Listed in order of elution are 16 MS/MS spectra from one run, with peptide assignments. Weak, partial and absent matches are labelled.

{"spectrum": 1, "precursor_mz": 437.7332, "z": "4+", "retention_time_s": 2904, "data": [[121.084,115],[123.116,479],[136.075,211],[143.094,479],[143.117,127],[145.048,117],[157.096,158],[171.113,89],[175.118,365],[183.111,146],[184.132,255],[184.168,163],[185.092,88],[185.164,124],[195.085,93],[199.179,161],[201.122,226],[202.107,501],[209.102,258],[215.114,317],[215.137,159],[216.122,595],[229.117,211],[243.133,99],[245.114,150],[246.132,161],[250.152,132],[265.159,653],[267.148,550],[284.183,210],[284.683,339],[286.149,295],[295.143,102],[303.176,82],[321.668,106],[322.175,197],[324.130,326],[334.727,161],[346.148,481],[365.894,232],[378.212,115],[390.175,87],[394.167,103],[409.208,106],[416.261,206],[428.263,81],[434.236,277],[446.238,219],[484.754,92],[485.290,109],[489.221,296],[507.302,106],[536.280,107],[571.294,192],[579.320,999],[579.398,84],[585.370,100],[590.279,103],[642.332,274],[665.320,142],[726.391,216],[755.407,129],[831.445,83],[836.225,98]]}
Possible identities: {"AHDLVEVEVIAHSTAR selected as M+1": "confident"}
Modified residues: none
Chemical formula: C75H123N23O25
Theoretical neutral mass: 1745.9060 Da
Bonds covered: 9 of 15
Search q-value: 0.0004
Labelled peaks:
m/z 175.12: y1
m/z 209.10: b2
m/z 286.15: y5++
m/z 321.67: y6++
m/z 324.13: b3
m/z 378.21: y7++
m/z 434.24: y4
m/z 536.28: b5
m/z 571.29: y5
m/z 642.33: y6
m/z 665.32: b6
m/z 755.41: y7

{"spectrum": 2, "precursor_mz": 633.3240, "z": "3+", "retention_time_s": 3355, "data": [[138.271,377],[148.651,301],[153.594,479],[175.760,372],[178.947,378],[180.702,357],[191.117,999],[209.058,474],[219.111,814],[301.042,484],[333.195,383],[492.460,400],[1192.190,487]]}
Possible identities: {"AFVDVANENPEHIKWK selected as M+1": "possible"}
Labelled peaks:
m/z 191.12: a2
m/z 219.11: b2
m/z 333.20: y2

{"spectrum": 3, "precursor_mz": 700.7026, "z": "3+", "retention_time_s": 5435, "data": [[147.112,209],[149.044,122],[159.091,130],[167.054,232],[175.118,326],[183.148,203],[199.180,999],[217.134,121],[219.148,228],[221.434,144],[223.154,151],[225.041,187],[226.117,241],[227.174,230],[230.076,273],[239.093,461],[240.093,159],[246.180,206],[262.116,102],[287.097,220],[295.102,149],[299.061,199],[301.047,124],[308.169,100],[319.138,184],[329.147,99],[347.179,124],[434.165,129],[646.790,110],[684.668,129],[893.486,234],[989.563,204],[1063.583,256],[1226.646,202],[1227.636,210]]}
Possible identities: {"IINDGFNVYGIHFYSIVK selected as M+1": "probable"}
Modified residues: none
Chemical formula: C101H147N23O26
Theoretical neutral mass: 2098.0888 Da
Bonds covered: 6 of 17
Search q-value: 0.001
Labelled peaks:
m/z 147.11: y1
m/z 199.18: a2
m/z 227.17: b2
m/z 246.18: y2
m/z 287.10: int. NDG
m/z 308.17: int. GIH
m/z 319.14: int. GFN
m/z 434.17: int. NDGF
m/z 893.49: y7
m/z 1063.58: y9
m/z 1226.65: y10

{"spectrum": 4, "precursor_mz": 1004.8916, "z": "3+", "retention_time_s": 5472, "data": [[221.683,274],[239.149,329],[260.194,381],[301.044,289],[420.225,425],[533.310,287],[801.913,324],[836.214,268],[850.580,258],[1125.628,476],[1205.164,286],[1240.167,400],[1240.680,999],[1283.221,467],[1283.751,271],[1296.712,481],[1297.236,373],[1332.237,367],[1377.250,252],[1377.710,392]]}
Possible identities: {"VRVPIGVIGIIYESRPNVTADSAALC[+57.0215]LK selected as M+1": "possible"}
Labelled peaks:
m/z 239.15: b2-NH3
m/z 260.19: y2
m/z 420.23: y3
m/z 533.31: y4
m/z 801.91: y15++
m/z 1125.63: b21++
m/z 1240.17: b24++
m/z 1296.71: b25++

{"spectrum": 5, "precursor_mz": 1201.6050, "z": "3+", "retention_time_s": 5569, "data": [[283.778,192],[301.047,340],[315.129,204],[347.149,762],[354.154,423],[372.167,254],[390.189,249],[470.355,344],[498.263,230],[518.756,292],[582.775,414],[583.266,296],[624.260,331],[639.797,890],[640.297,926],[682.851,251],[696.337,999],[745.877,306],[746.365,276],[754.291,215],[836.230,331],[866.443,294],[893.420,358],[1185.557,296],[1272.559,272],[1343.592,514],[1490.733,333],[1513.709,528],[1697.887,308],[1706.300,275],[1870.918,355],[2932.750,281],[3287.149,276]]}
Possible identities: {"HAYHDVGLAAENLVLQATALGLASHQMAGYHVDK selected as M+2": "probable"}
Modified residues: none
Chemical formula: C159H246N46O48S
Theoretical neutral mass: 3599.7943 Da
Bonds covered: 13 of 33
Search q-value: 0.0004
Labelled peaks:
m/z 315.13: int. AEN
m/z 354.15: b3-H2O
m/z 372.17: b3
m/z 498.26: y4
m/z 582.78: b11++
m/z 624.26: b5
m/z 639.80: b12++
m/z 640.30: b12++ isotope
m/z 696.34: b13++
m/z 745.88: b14++
m/z 866.44: b16++
m/z 893.42: b8
m/z 1185.56: y10
m/z 1272.56: y11
m/z 1343.59: y12
m/z 1490.73: b14
m/z 1513.71: y14

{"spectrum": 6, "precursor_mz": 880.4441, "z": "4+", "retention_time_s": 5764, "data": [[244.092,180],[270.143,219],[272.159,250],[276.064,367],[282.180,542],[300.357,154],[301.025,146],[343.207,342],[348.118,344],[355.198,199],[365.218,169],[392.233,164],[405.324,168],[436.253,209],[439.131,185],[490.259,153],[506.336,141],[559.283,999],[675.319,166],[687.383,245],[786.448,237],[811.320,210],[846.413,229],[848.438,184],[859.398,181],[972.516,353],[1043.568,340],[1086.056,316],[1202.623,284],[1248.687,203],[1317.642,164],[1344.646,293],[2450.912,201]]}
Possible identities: {"VTVSLAFLDSDQ[+0.9840]AEQQEKLDGTVAWVKPWEK": "possible", "VTVSLAFLDSDQAEQQEKLDGTVAWVKPWEK selected as M+1": "unlikely"}
Deamidation and a 13C precursor both add about 1 Da.
Labelled peaks (best match):
m/z 272.16: int. SLA
m/z 282.18: b3-H2O
m/z 559.28: y4
m/z 687.38: y5
m/z 786.45: y6
m/z 972.52: y7
m/z 1043.57: y8
m/z 1086.06: y18++
m/z 1344.65: y23++

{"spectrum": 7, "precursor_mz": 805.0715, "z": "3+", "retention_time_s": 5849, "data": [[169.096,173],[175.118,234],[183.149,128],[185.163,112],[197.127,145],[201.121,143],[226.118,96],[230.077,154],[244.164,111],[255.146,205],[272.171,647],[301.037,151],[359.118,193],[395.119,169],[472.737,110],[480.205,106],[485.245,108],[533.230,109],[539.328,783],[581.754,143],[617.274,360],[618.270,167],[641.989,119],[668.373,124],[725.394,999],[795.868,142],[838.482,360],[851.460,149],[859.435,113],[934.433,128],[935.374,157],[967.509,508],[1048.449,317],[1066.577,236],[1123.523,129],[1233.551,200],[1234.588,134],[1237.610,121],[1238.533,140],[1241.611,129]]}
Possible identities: {"NDEFKDDAINALVELGEPAVPR selected as M+1": "confident"}
Modified residues: none
Chemical formula: C105H166N28O37
Theoretical neutral mass: 2411.1969 Da
Bonds covered: 14 of 21
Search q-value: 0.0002
Labelled peaks:
m/z 169.10: int. PA
m/z 175.12: y1
m/z 197.13: int. VP
m/z 230.08: b2
m/z 255.15: y2-NH3
m/z 272.17: y2
m/z 359.12: b3
m/z 539.33: y5
m/z 581.75: b10++
m/z 617.27: b11++
m/z 668.37: y6
m/z 725.39: y7
m/z 838.48: y8
m/z 935.37: b8
m/z 967.51: y9
m/z 1048.45: b9
m/z 1066.58: y10
m/z 1233.55: b11

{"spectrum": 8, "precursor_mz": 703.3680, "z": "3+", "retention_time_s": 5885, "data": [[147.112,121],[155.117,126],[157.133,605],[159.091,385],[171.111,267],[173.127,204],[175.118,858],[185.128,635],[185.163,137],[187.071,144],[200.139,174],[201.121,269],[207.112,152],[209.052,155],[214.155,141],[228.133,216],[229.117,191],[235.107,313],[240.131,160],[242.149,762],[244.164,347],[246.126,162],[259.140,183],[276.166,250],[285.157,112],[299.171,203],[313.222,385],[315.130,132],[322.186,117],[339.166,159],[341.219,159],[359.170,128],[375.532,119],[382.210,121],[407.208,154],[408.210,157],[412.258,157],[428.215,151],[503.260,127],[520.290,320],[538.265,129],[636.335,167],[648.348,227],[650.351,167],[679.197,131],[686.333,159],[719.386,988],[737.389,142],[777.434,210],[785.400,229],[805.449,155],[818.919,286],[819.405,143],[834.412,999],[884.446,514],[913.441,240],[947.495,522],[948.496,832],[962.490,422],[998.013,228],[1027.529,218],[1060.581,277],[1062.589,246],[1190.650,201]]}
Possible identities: no reliable match

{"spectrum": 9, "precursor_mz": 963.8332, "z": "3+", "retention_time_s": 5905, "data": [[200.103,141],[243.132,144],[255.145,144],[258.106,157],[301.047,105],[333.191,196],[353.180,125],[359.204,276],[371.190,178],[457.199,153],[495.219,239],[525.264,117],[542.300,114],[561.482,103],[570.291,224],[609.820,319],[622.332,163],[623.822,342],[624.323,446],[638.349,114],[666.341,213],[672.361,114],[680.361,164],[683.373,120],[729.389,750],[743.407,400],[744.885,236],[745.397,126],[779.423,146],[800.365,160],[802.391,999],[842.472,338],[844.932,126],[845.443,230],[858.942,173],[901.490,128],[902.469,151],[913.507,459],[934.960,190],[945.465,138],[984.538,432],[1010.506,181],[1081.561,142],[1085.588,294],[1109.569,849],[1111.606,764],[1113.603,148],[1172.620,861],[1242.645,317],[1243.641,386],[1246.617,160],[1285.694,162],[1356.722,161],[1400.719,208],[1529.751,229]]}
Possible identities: {"SDGTPWRPIVHIEDISTAAIGALESPR selected as M+1": "confident"}
Modified residues: none
Chemical formula: C127H202N36O41
Theoretical neutral mass: 2887.4828 Da
Bonds covered: 15 of 26
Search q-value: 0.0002
Labelled peaks:
m/z 243.13: int. IE
m/z 255.15: y2-NH3
m/z 359.20: y3
m/z 371.19: int. GALE
m/z 495.22: int. HIED
m/z 623.82: b11++
m/z 624.32: b11++ isotope
m/z 672.36: y6
m/z 680.36: b12++
m/z 729.39: y7
m/z 744.89: b13++
m/z 800.37: b7
m/z 802.39: b14++
m/z 842.47: y8
m/z 858.94: b15++
m/z 902.47: b16++
m/z 913.51: y9
m/z 984.54: y10
m/z 1010.51: b9
m/z 1085.59: y11
m/z 1109.57: b10
m/z 1172.62: y12
m/z 1246.62: b11
m/z 1285.69: y13
m/z 1400.72: y14
m/z 1529.75: y15

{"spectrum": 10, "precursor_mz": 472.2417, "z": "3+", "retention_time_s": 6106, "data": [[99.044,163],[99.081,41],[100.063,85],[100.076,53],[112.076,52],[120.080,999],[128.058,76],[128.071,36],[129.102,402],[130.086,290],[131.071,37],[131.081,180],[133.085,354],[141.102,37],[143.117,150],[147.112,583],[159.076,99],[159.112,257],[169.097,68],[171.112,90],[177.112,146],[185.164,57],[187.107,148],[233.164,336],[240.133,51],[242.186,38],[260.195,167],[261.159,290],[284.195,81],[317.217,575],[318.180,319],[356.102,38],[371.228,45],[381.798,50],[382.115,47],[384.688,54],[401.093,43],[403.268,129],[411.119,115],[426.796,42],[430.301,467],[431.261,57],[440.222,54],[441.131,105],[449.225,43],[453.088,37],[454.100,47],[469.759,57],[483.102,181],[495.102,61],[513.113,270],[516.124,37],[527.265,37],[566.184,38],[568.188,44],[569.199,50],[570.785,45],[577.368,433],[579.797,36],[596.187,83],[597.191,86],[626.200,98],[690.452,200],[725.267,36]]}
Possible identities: {"VSASDLVLFLGLK, carrying an iron(III) ion in place of three protons (+52.911 Da) at an undetermined site": "probable"}
Labelled peaks:
m/z 120.08: immonium F
m/z 129.10: y1-H2O
m/z 130.09: y1-NH3
m/z 131.08: int. SA-CO
m/z 143.12: int. LG-CO
m/z 147.11: y1
m/z 159.08: int. SA
m/z 159.11: y3++
m/z 169.10: b2-H2O
m/z 171.11: int. LG
m/z 187.11: b2
m/z 233.16: int. LF-CO
m/z 240.13: b3-H2O
m/z 242.19: y2-H2O
m/z 260.20: y2
m/z 261.16: int. LF
m/z 284.20: int. LGL
m/z 317.22: y3
m/z 318.18: int. FLG
m/z 430.30: y4
m/z 431.26: int. LFLG
m/z 495.10: b5-H2O
m/z 513.11: b5
m/z 527.27: y9-NH3++
m/z 577.37: y5
m/z 626.20: b6
m/z 690.45: y6
m/z 725.27: b7

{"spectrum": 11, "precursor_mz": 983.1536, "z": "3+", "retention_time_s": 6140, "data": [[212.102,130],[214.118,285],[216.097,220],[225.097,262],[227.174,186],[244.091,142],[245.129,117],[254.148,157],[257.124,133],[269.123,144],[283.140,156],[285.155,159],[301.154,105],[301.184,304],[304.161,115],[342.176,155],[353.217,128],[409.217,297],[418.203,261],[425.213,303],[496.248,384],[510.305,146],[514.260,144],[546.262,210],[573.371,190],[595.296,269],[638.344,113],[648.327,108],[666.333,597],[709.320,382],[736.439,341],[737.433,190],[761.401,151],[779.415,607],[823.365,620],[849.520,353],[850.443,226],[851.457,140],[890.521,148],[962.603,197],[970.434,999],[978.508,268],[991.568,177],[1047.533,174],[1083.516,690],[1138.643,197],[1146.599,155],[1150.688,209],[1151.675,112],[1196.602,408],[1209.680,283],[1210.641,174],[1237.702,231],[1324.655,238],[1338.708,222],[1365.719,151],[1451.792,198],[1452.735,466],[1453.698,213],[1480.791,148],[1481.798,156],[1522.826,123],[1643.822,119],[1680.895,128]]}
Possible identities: {"HSIAWAIAQSVSN[+0.9840]QGAQLLFNYQNER selected as M+1": "possible", "HSIAWAIAQSVSNQGAQLLFNYQNER selected as M+2": "unlikely", "HSIAWAIAQSVSNQ[+0.9840]GAQLLFNYQNER selected as M+1": "unlikely"}
Deamidation and a 13C precursor both add about 1 Da.
Labelled peaks (best match):
m/z 216.10: int. QS
m/z 225.10: b2
m/z 227.17: int. LL
m/z 244.09: int. N[+0.9840]Q
m/z 257.12: int. QGA
m/z 304.16: y2
m/z 409.22: b4
m/z 418.20: y3
m/z 546.26: y4
m/z 595.30: b5
m/z 648.33: b6-H2O
m/z 666.33: b6
m/z 709.32: y5
m/z 761.40: b7-H2O
m/z 779.42: b7
m/z 823.37: y6
m/z 850.44: b8
m/z 970.43: y7
m/z 978.51: b9
m/z 1047.53: b10-H2O
m/z 1083.52: y8
m/z 1146.60: b11-H2O
m/z 1196.60: y9
m/z 1324.66: y10

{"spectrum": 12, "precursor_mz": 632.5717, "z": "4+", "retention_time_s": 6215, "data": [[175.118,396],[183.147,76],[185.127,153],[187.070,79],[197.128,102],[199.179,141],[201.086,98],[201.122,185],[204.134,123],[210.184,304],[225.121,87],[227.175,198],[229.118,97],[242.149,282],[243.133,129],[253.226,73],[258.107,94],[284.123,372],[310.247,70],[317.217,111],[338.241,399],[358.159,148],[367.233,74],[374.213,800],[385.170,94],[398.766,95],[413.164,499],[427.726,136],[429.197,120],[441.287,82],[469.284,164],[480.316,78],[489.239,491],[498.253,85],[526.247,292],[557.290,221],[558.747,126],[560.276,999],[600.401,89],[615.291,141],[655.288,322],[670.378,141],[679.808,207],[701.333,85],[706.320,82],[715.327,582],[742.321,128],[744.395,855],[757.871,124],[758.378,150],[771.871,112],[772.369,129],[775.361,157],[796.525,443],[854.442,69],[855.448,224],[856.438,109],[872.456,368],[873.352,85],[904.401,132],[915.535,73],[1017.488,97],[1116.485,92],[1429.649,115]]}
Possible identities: {"PADEIESMKDLEALLQLAADAQR": "confident"}
Modified residues: none
Chemical formula: C107H179N29O39S
Theoretical neutral mass: 2526.2636 Da
Precursor mass error: -2.3 ppm
Bonds covered: 17 of 22
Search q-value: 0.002
Labelled peaks:
m/z 175.12: y1
m/z 185.13: int. AL
m/z 187.07: int. AD
m/z 199.18: int. LL-CO
m/z 201.09: int. EA
m/z 201.12: int. DL-CO
m/z 225.12: int. EI-H2O
m/z 227.18: int. LL
m/z 229.12: int. DL
m/z 242.15: int. LQ
m/z 243.13: int. EI
m/z 258.11: int. AAD
m/z 284.12: b3
m/z 358.16: int. DEI
m/z 374.21: y3
m/z 385.17: a4
m/z 413.16: b4
m/z 427.73: y8-H2O++
m/z 429.20: int. ADEI
m/z 489.24: y4
m/z 498.25: a5
m/z 526.25: b5
m/z 558.75: b10++
m/z 560.28: y5
m/z 615.29: b11++
m/z 655.29: b6
m/z 679.81: b12++
m/z 706.32: b13-H2O++
m/z 715.33: b13++
m/z 742.32: b7
m/z 744.40: y7
m/z 771.87: b14++
m/z 772.37: b14++ isotope
m/z 854.44: y8-H2O
m/z 872.46: y8
m/z 873.35: b8
m/z 1116.49: b10
m/z 1429.65: b13

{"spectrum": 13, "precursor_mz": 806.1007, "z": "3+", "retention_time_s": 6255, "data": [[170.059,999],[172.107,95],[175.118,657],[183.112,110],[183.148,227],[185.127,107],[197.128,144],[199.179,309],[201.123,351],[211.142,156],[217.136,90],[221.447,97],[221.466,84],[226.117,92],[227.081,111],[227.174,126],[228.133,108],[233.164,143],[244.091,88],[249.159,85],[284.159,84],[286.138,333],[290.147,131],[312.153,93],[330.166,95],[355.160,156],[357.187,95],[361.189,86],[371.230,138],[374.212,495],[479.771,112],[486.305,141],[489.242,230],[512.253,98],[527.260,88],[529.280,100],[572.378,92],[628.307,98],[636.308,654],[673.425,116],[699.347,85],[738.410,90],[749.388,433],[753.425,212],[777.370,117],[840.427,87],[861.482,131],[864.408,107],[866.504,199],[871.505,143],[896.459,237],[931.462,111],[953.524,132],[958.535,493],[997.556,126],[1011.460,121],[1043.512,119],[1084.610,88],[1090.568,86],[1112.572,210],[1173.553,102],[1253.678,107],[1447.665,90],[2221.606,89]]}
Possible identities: {"KPWDLLIMDITMPGMTGLAALK selected as M+1": "probable"}
Modified residues: none
Chemical formula: C110H183N25O29S3
Theoretical neutral mass: 2414.2776 Da
Bonds covered: 9 of 21
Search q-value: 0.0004
Labelled peaks:
m/z 479.77: y10++
m/z 527.26: b4
m/z 572.38: y6
m/z 673.43: y7
m/z 753.43: b6
m/z 861.48: y9
m/z 866.50: b7
m/z 958.54: y10
m/z 997.56: b8
m/z 1112.57: b9

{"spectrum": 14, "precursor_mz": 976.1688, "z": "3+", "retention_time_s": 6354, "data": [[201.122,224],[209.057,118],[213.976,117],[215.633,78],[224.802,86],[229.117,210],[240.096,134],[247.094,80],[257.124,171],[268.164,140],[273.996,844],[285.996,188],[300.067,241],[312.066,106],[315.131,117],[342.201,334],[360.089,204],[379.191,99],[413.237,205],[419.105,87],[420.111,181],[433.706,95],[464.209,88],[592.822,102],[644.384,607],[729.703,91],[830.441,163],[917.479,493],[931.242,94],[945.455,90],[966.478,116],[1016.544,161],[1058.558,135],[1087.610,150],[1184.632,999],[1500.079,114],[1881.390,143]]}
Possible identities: {"DLIAFEQQLVQQADAAPAVSADGLLWR selected as M+1": "likely", "DLIAFEQQLVQQ[+0.9840]ADAAPAVSADGLLWR": "unlikely", "DLIAFEQQLVQ[+0.9840]QADAAPAVSADGLLWR": "unlikely"}
Deamidation and a 13C precursor both add about 1 Da.
Labelled peaks (best match):
m/z 201.12: a2
m/z 229.12: b2
m/z 257.12: int. QQ
m/z 268.16: int. PAV
m/z 315.13: int. QAD
m/z 342.20: b3
m/z 413.24: b4
m/z 592.82: y11++
m/z 644.38: y5
m/z 830.44: y7
m/z 917.48: y8
m/z 945.46: b8
m/z 1016.54: y9
m/z 1058.56: b9
m/z 1184.63: y11

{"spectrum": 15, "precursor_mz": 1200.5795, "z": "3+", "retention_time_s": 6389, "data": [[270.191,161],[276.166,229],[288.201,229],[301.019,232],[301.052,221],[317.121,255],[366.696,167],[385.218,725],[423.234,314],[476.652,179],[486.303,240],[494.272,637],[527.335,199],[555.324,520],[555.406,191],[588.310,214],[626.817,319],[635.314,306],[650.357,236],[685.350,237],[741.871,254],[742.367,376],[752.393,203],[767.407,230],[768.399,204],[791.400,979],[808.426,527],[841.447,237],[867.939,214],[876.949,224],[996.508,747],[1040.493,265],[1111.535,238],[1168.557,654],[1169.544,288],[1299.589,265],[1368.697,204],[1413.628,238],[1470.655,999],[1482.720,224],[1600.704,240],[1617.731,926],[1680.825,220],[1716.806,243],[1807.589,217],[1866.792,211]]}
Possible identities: {"RLN[+0.9840]GIPDSWGTAVNVVAMVFGNMGDTSGTGVAFTR selected as M+1": "probable"}
Modified residues: deamidation on N3
Chemical formula: C156H244N44O50S2
Theoretical neutral mass: 3597.7344 Da
Bonds covered: 21 of 34
Labelled peaks:
m/z 270.19: b2
m/z 276.17: y2
m/z 385.22: b3
m/z 423.23: y3
m/z 494.27: y4
m/z 555.32: b5
m/z 635.31: b12++
m/z 650.36: y6
m/z 741.87: b14++
m/z 742.37: b14++ isotope
m/z 767.41: b7
m/z 791.40: b15++
m/z 808.43: y8
m/z 867.94: b17-NH3++
m/z 996.51: y10
m/z 1111.54: y11
m/z 1168.56: y12
m/z 1299.59: y13
m/z 1368.70: b13
m/z 1413.63: y14
m/z 1470.66: y15
m/z 1482.72: b14
m/z 1600.70: y16-NH3
m/z 1617.73: y16
m/z 1716.81: y17

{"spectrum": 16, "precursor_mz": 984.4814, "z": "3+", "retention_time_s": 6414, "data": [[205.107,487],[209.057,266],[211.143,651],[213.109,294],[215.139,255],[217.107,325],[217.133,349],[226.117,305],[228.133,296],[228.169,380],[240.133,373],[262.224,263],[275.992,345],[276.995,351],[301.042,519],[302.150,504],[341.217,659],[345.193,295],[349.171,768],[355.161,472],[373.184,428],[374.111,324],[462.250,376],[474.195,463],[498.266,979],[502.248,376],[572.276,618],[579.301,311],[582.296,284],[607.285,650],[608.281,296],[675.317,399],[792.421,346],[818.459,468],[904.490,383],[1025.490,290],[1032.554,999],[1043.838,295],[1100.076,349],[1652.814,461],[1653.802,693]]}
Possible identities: {"GFEPLMP[+15.9949]GFAYAPFNDFGAIESLISDK selected as M+2": "unlikely", "GFEPLM[+15.9949]PGFAYAPFNDFGAIESLISDK selected as M+2": "unlikely"}
The fragments leave the site open.
Labelled peaks (best match):
m/z 349.17: y3
m/z 462.25: y4
m/z 675.32: b6
m/z 904.49: y8
m/z 1032.55: y10
m/z 1652.81: y15

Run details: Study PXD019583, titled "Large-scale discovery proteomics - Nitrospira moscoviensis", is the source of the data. The sample was prepared from Nitrospira moscoviensis. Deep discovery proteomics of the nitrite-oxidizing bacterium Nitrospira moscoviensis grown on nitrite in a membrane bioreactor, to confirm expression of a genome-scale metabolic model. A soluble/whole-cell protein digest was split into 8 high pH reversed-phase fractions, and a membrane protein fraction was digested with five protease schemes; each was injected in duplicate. Conditions of this sample: run type: fraction series; strain: M-1; genome: NZ_CP011801.1; material: cells; medium: NOB mineral salts medium with nitrite; setting: membrane bioreactor, steady state; extract: soluble protein fraction, high pH reversed-phase fractionated; fraction: high pH fraction 8. Proteins were cut into peptides with trypsin. For these measurements the instrument was Q Exactive.